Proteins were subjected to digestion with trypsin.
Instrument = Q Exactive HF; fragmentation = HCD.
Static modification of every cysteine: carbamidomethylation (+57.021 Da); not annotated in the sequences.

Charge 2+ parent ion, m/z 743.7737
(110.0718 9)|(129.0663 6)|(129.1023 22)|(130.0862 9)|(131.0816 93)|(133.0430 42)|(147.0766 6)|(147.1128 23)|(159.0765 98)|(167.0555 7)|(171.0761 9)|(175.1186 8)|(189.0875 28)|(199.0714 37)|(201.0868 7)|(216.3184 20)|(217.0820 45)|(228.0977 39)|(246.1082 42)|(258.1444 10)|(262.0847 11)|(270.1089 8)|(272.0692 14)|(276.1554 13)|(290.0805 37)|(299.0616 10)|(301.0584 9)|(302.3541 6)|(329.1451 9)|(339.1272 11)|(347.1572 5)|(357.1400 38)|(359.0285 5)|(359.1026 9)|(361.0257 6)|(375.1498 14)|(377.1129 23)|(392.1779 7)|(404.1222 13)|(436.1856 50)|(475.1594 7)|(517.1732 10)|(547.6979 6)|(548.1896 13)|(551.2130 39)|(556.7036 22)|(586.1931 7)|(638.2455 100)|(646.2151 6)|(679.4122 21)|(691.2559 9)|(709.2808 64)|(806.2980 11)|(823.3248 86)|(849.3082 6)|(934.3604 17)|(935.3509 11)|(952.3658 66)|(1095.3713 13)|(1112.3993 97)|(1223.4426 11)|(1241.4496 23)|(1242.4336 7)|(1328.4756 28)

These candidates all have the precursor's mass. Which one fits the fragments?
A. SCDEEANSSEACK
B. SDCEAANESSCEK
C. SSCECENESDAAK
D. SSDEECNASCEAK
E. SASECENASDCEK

E, namely SASECENASDCEK. Matched b and y fragment ions: 1 for A, 3 for B, 1 for C, 2 for D and 16 for E.

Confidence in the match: very high
Peak identities:
* 638.2455 = y5+
* 159.0765 = b2+
* 1112.3993 = y9+
* 131.0816 = a2+
* 823.3248 = y7+
* 952.3658 = y8+
* 709.2808 = y6+
* 436.1856 = y3+
* 217.0820 = int. SE
* 246.1082 = b3+
* 133.0430 = C(cam) immonium
* 228.0977 = b3-H2O+
* 551.2130 = y4+
* 357.1400 = b4-H2O+
* 290.0805 = int. EC
* 199.0714 = int. SE-H2O
* 1328.4756 = y11+
* 189.0875 = int. SE-CO
* 147.1128 = y1+
* 1241.4496 = y10+
* 377.1129 = int. SEC
* 129.1023 = y1-H2O+
* 556.7036 = y9++
* 934.3604 = y8-H2O+
* 375.1498 = b4+
* 272.0692 = int. EC-H2O
* 1095.3713 = y9-NH3+
* 548.1896 = y9-NH3++
* 404.1222 = int. CEN
* 276.1554 = y2+
* 262.0847 = int. EC-CO
* 806.2980 = y7-NH3+
* 258.1444 = y2-H2O+
* 517.1732 = b5-H2O+
* 359.1026 = int. SEC-H2O
* 130.0862 = y1-NH3+
* 691.2559 = y12-H2O++
* 475.1594 = int. CENA
* 547.6979 = y9-H2O++
* 849.3082 = b8+
* 646.2151 = b6-H2O+
* 347.1572 = a4+